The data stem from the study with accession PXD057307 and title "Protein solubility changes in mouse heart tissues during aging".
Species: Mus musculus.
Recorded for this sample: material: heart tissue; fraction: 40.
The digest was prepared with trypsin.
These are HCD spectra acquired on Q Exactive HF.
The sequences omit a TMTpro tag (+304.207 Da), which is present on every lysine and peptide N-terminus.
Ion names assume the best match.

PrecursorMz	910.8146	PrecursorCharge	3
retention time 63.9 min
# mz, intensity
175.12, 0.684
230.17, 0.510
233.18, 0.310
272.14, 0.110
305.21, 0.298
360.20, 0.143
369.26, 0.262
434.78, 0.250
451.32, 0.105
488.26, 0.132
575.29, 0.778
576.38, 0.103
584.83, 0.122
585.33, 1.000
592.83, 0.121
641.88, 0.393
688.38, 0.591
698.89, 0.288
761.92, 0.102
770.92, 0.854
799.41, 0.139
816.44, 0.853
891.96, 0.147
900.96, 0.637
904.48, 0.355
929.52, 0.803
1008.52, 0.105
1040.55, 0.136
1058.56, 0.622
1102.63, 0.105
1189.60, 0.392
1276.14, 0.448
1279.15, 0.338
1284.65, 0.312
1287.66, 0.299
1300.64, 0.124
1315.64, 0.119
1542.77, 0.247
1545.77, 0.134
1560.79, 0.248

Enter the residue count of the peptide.
It contains 18 residues.

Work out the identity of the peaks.
175.12 is y1; 360.20 is y3; 488.26 is y4; 575.29 is y5; 688.38 is y6; 816.44 is y7; 929.52 is y8; 1058.56 is y9; 369.26 is b1^2; 434.78 is b2^2; 585.33 is b5^2; 641.88 is b6^2; 698.89 is b7^2; 272.14 is y2-17; 799.41 is y7-17; 1040.55 is y9-18; 305.21 is tag ion

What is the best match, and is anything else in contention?
KMEGDLNEM[Oxidation]EIQLSQANR
Certainty: 99%

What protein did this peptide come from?
Myosin-6 (Myh6, Q02566), residues 1619 to 1636; the same sequence is also encoded elsewhere (other genes: 1).

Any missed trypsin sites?
1, on the C-terminal side of K1.

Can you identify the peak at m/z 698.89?
mz=698.89; ion=b7^2; description=the first 7 residues (KMEGDLN), charge 2+